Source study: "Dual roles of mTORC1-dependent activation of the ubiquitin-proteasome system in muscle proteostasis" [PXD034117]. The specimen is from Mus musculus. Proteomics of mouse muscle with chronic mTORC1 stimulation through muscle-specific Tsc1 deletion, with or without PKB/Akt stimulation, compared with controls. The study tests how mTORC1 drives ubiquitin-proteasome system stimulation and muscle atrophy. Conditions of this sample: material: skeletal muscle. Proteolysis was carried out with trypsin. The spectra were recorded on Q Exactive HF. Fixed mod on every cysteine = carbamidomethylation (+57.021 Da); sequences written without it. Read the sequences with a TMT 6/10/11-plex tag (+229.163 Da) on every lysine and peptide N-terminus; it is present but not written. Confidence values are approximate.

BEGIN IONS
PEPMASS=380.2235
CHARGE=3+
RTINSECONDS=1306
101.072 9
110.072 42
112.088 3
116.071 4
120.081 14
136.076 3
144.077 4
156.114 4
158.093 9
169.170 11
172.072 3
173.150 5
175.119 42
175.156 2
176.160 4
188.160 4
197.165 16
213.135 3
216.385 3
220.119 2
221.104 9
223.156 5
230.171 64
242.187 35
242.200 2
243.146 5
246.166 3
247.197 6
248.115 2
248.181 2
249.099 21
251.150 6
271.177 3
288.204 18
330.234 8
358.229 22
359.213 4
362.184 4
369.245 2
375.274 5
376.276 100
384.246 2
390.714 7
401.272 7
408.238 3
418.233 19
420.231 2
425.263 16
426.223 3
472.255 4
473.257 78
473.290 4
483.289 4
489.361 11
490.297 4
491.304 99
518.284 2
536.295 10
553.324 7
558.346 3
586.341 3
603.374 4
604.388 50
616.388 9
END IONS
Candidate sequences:
1. QDIQHLR (confidence 99%)
Bond coverage: 6 of 6 | Protein: Sarcolemmal membrane-associated protein (Slmap, Q3URD3) | Precursor neutral mass: 1137.649 Da
Assignments: b(2) 473.257; cleaved tag 230.171; immonium H 110.072; y(1) 175.119; b(1) 358.229; y(2) 288.204; y(3) 425.263; y(4)-NH3 536.295; y(1)-NH3 158.093; immonium Q 101.072; a(1) 330.234; y(4) 553.324; y(3)^2+ 213.135; y(3)-NH3 408.238; b(3) 586.341; immonium R-NH3 112.088; a(3) 558.346; y(2)-NH3 271.177